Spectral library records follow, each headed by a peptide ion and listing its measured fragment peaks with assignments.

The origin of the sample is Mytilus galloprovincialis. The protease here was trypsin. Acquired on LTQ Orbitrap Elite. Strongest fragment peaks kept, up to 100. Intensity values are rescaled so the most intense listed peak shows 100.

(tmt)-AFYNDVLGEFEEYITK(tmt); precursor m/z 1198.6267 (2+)
ion at 103.379, 4 | ion at 104.227, 4 | ion at 117.653, 3 | ion at 120.081, 9 imm(F) | ion at 122.386, 4 | ion at 136.076, 10 imm(Y) | ion at 138.904, 3 | ion at 147.620, 4
ion at 164.036, 4 | ion at 176.159, 4 | ion at 188.160, 8 | ion at 206.681, 4 | ion at 209.360, 4 | ion at 230.077, 6 | ion at 230.170, 59 cleaved tag | ion at 253.242, 58
ion at 253.254, 30 | ion at 255.248, 63 | ion at 255.261, 51 | ion at 255.669, 4 | ion at 257.268, 46 | ion at 259.155, 4 | ion at 259.275, 55 | ion at 269.801, 4
ion at 273.213, 23 a1 | ion at 277.119, 8 | ion at 301.207, 32 b1 | ion at 321.452, 4 | ion at 329.145, 8 internal NDV | ion at 334.837, 4 | ion at 376.276, 14 y1 | ion at 378.298, 5
ion at 388.000, 4 | ion at 390.395, 4 | ion at 394.507, 6 | ion at 407.839, 6 | ion at 420.281, 14 a2 | ion at 425.614, 6 | ion at 426.326, 5 | ion at 448.276, 30 b2
ion at 468.090, 5 | ion at 477.324, 24 y2 | ion at 490.336, 6 | ion at 501.348, 5 | ion at 506.009, 4 | ion at 523.517, 5 | ion at 540.450, 5 | ion at 583.343, 12 a3
ion at 586.226, 6 | ion at 590.408, 5 y3 | ion at 592.226, 9 | ion at 611.338, 14 b3 | ion at 614.392, 6 | ion at 630.617, 5 | ion at 668.055, 5 | ion at 725.381, 8 b4
ion at 734.870, 5 | ion at 775.925, 5 | ion at 832.139, 5 | ion at 840.408, 100 b5 | ion at 912.481, 5 | ion at 939.468, 13 | ion at 942.484, 7 | ion at 965.180, 6
ion at 980.190, 6 | ion at 983.465, 6 | ion at 1173.969, 7 | ion at 1175.524, 6 | ion at 1270.672, 9 | ion at 1344.677, 11 y9 | ion at 1453.859, 9 | ion at 1465.770, 8
ion at 1552.012, 7 | ion at 1560.794, 8 | ion at 1743.719, 8 | ion at 1821.132, 9
Probability correct: 0.99

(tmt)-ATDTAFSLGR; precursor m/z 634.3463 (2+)
ion at 100.050, 2 | ion at 101.071, 2 | ion at 110.071, 4 | ion at 112.087, 4 imm(R-17) | ion at 116.070, 4 | ion at 120.081, 24 imm(F) | ion at 136.076, 3 | ion at 157.097, 3
ion at 167.082, 4 | ion at 171.076, 3 | ion at 173.092, 6 | ion at 173.129, 6 | ion at 173.150, 4 | ion at 175.119, 23 y1 | ion at 176.160, 3 | ion at 186.153, 7
ion at 188.160, 2 | ion at 198.087, 3 | ion at 201.124, 2 | ion at 215.114, 12 y2-17 | ion at 217.082, 3 | ion at 217.097, 3 | ion at 230.170, 77 cleaved tag | ion at 232.141, 4 y2
ion at 235.108, 3 | ion at 248.181, 4 | ion at 251.248, 57 | ion at 253.242, 55 | ion at 253.254, 100 | ion at 255.249, 62 | ion at 255.261, 50 | ion at 257.255, 71
ion at 259.262, 62 | ion at 259.274, 33 | ion at 261.268, 55 | ion at 266.150, 4 | ion at 270.108, 3 internal DTA-18 | ion at 273.213, 11 a1 | ion at 284.160, 2 | ion at 288.119, 2 internal DTA
ion at 300.118, 5 internal TDT-18 | ion at 301.207, 7 b1 | ion at 301.243, 3 | ion at 315.177, 15 | ion at 315.258, 3 | ion at 318.130, 3 internal TDT | ion at 320.159, 3 internal TAF | ion at 328.198, 6 y3-17
ion at 343.209, 4 | ion at 343.254, 3 | ion at 345.197, 4 | ion at 345.224, 4 y3 | ion at 369.176, 9 | ion at 371.156, 4 | ion at 376.276, 6 | ion at 402.255, 5 b2
ion at 407.192, 3 internal TAFS | ion at 414.245, 2 y4-18 | ion at 415.230, 3 y4-17 | ion at 432.256, 7 y4 | ion at 458.280, 3 | ion at 463.307, 3 | ion at 493.309, 3 | ion at 517.281, 20 b3
ion at 562.297, 3 y5-17 | ion at 574.304, 3 | ion at 579.323, 4 y5 | ion at 590.331, 2 a4 | ion at 600.317, 3 b4-18 | ion at 610.374, 3 | ion at 618.329, 22 b4 | ion at 620.396, 2
ion at 645.339, 4 | ion at 650.358, 4 y6 | ion at 661.371, 10 a5 | ion at 681.409, 5 | ion at 689.367, 34 b5 | ion at 707.379, 3 | ion at 729.722, 2 | ion at 751.410, 30 y7
ion at 808.434, 3 a6 | ion at 836.435, 7 b6 | ion at 843.500, 2 | ion at 866.432, 4 y8 | ion at 879.327, 2 | ion at 895.462, 4 | ion at 900.846, 2 | ion at 905.453, 9 b7-18
ion at 923.464, 11 b7 | ion at 967.487, 8 y9 | ion at 992.524, 3 | ion at 1038.518, 7 | ion at 1065.518, 3 | ion at 1094.547, 3 | ion at 1095.534, 6 | ion at 1109.560, 12
ion at 1110.558, 37 | ion at 1113.565, 25 | ion at 1153.336, 2 | ion at 1267.487, 2
Probability correct: 0.99

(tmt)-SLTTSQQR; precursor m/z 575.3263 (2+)
ion at 101.071, 10 imm(Q) | ion at 105.065, 2 | ion at 110.071, 2 | ion at 112.087, 4 imm(R-17) | ion at 116.071, 5 | ion at 158.093, 11 y1-17 | ion at 173.150, 3 | ion at 175.119, 38 y1
ion at 185.092, 3 | ion at 186.153, 7 | ion at 188.160, 7 | ion at 189.088, 2 | ion at 197.129, 2 | ion at 203.103, 4 | ion at 216.098, 8 | ion at 226.118, 4
ion at 227.103, 5 | ion at 230.170, 42 cleaved tag | ion at 240.098, 6 | ion at 248.181, 6 | ion at 251.114, 2 | ion at 252.099, 3 | ion at 253.242, 45 | ion at 253.254, 100
ion at 255.248, 40 | ion at 255.261, 39 | ion at 257.125, 4 | ion at 257.165, 2 | ion at 257.255, 55 | ion at 259.262, 60 | ion at 259.275, 23 | ion at 261.269, 59
ion at 268.141, 8 | ion at 269.125, 12 | ion at 286.151, 15 y2-17 | ion at 289.208, 13 a1 | ion at 298.684, 2 | ion at 299.190, 2 | ion at 302.172, 2 | ion at 307.115, 4
ion at 309.157, 2 | ion at 317.203, 25 b1 | ion at 327.130, 2 | ion at 344.157, 2 internal SQQ | ion at 351.312, 4 | ion at 380.157, 11 | ion at 385.209, 3 | ion at 396.199, 6
ion at 397.183, 3 | ion at 402.292, 9 a2 | ion at 414.211, 3 y3-17 | ion at 430.287, 23 b2 | ion at 431.236, 3 y3 | ion at 444.610, 2 | ion at 445.798, 4 | ion at 449.177, 3
ion at 458.281, 3 | ion at 467.188, 4 | ion at 484.215, 4 | ion at 487.308, 6 | ion at 501.243, 4 y4-17 | ion at 503.339, 3 a3 | ion at 513.324, 9 b3-18 | ion at 518.268, 7 y4
ion at 531.335, 27 b3 | ion at 570.345, 2 | ion at 585.264, 2 | ion at 588.356, 7 | ion at 602.291, 2 y5-17 | ion at 604.386, 5 a4 | ion at 605.348, 8 | ion at 614.371, 14 b4-18
ion at 619.317, 9 y5 | ion at 632.383, 26 b4 | ion at 675.389, 3 | ion at 691.418, 9 a5 | ion at 701.403, 11 b5-18 | ion at 703.336, 2 y6-17 | ion at 719.414, 22 b5 | ion at 720.363, 15 y6
ion at 736.441, 4 | ion at 819.477, 4 a6 | ion at 829.457, 2 b6-18 | ion at 833.449, 13 y7 | ion at 847.474, 6 b6 | ion at 903.452, 2 | ion at 920.482, 16 | ion at 947.488, 4
ion at 948.486, 7 | ion at 950.495, 6 | ion at 959.491, 4 | ion at 973.507, 2 | ion at 974.502, 6 | ion at 976.508, 6 | ion at 978.503, 6 | ion at 991.518, 46
ion at 993.521, 17 | ion at 995.526, 57 | ion at 1105.617, 4 | ion at 1149.643, 51 p
Probability correct: 0.99

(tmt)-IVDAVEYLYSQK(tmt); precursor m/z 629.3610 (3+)
ion at 101.383, 1 | ion at 102.055, 9 imm(E) | ion at 105.066, 1 | ion at 119.049, 4 | ion at 121.621, 2 | ion at 123.817, 1 | ion at 136.076, 100 imm(Y) | ion at 136.996, 2
ion at 140.169, 2 | ion at 142.788, 1 | ion at 150.180, 1 | ion at 152.193, 2 | ion at 156.101, 2 | ion at 157.833, 1 | ion at 160.624, 2 | ion at 160.630, 2
ion at 161.238, 2 | ion at 167.037, 2 | ion at 176.226, 1 | ion at 179.944, 1 | ion at 185.714, 1 | ion at 201.460, 2 | ion at 203.060, 1 | ion at 203.410, 1
ion at 212.440, 2 | ion at 216.098, 2 internal SQ | ion at 230.170, 26 cleaved tag | ion at 231.220, 2 | ion at 243.422, 2 | ion at 247.344, 1 | ion at 249.160, 5 | ion at 251.103, 2 internal YS
ion at 253.242, 17 | ion at 253.254, 17 | ion at 255.059, 2 | ion at 255.248, 24 | ion at 255.261, 14 | ion at 259.262, 12 | ion at 259.275, 15 | ion at 265.119, 3
ion at 267.787, 2 | ion at 286.141, 2 internal VDA | ion at 290.701, 2 | ion at 296.868, 2 | ion at 310.695, 2 | ion at 315.259, 9 a1 | ion at 319.755, 1 | ion at 343.254, 12 b1
ion at 376.276, 27 y1 | ion at 377.504, 2 | ion at 442.322, 6 b2 | ion at 470.677, 2 | ion at 485.365, 2 | ion at 487.309, 9 y2-17 | ion at 504.335, 16 y2 | ion at 531.640, 2
ion at 557.349, 53 b3 | ion at 574.336, 3 y3-17 | ion at 576.896, 2 | ion at 591.367, 37 y3 | ion at 600.389, 4 | ion at 627.380, 3 | ion at 699.463, 11 a5 | ion at 711.289, 4
ion at 718.426, 2 | ion at 727.455, 43 b5 | ion at 754.429, 30 y4 | ion at 759.089, 2 | ion at 772.041, 3 | ion at 828.505, 13 a6 | ion at 837.370, 2 | ion at 856.497, 71 b6
ion at 859.509, 2 | ion at 867.508, 4 y5 | ion at 888.570, 2 | ion at 897.811, 2 | ion at 898.903, 3 | ion at 913.293, 2 | ion at 979.121, 3 | ion at 986.489, 3
ion at 991.564, 8 a7 | ion at 996.606, 3 | ion at 1019.563, 9 b7 | ion at 1070.281, 3 | ion at 1278.685, 3 | ion at 1295.995, 3 | ion at 1315.298, 3 | ion at 1327.077, 3
ion at 1337.820, 3 | ion at 1367.354, 3 | ion at 1401.521, 3 | ion at 1436.462, 3 | ion at 1524.447, 3 | ion at 1883.380, 3
Probability correct: 0.99